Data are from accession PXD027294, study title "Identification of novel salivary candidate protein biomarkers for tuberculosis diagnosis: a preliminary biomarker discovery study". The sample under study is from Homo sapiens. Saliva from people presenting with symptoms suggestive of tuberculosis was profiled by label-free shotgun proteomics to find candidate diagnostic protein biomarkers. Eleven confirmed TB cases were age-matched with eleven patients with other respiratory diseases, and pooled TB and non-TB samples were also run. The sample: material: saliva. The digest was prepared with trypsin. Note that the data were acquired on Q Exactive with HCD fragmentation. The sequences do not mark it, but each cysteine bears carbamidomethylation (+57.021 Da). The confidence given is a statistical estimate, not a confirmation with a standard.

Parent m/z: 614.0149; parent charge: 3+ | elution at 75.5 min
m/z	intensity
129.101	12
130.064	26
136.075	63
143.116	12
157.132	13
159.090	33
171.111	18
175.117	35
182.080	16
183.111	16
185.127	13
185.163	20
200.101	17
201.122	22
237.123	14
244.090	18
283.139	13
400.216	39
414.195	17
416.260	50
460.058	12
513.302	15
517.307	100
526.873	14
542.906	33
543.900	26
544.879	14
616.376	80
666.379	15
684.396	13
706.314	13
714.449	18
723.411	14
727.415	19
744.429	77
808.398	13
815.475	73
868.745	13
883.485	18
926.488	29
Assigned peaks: internal LG-CO (143.116), internal AL-CO (157.132), internal LG (171.111), y1 (175.117), internal AL (185.127), internal AQ (200.101), a2 (201.122), internal GAD (244.090), b3 (400.216), internal DVAQ (414.195), y4 (416.260), b4 (513.302), y5 (517.307), y6 (616.376), b6-NH3 (666.379), b7-NH3 (723.411), y7-NH3 (727.415), y7 (744.429), y8 (815.475), b9 (926.488)
ID: LDK[Carbamyl]LGLGADVAQVTGALR
Assignment confidence: 0.80
Other possibilities: [Carbamyl]-LDKLGLGADVAQVTGALR, probability 0.10
From protein: Matrix metalloproteinase-9 (MMP9, P14780)
Protein's organism: Homo sapiens
Neutral mass: 1839.023 Da